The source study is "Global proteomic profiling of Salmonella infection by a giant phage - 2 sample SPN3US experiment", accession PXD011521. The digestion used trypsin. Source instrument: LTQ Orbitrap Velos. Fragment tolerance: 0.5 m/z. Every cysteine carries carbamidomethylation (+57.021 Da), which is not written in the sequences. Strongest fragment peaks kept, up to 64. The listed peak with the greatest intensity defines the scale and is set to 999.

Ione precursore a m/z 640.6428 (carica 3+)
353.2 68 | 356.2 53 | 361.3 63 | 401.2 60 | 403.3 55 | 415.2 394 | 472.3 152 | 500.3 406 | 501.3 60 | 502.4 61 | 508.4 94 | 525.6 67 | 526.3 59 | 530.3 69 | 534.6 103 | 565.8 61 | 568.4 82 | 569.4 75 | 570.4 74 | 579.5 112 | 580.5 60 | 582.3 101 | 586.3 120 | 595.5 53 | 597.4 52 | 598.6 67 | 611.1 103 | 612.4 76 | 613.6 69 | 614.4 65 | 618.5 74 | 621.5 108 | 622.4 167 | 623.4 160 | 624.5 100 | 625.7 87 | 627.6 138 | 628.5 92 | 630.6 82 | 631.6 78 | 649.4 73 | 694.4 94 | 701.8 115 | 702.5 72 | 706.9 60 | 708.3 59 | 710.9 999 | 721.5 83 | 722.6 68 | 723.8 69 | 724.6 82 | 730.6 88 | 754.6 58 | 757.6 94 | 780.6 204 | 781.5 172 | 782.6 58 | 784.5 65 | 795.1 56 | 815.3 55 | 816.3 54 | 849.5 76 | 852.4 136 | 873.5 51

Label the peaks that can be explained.
y2+ +WR 361.3
y3+ +F 508.4
y4+ +A 579.5
y5+ +D 694.4
y6+ +S 781.5
y7+ +A 852.4
y13++ 710.9
y14++ +F 784.5
b4+ 353.2
b5+ +F 500.3
b6+ +P 597.4
b15++ 706.9
b16++ +F 780.6
b17++ +W 873.5
b5+ M+1 501.3
y6+ M+1 782.6

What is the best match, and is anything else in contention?
[Gln->pyro-Glu]-QIAGFPGAETIASDAFWR
Probability: 0.99
Other candidates: none found

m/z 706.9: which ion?
The annotation at m/z 706.9 is b15++, which stands for the first 15 residues (QIAGFPGAETIASDA), charge 2+.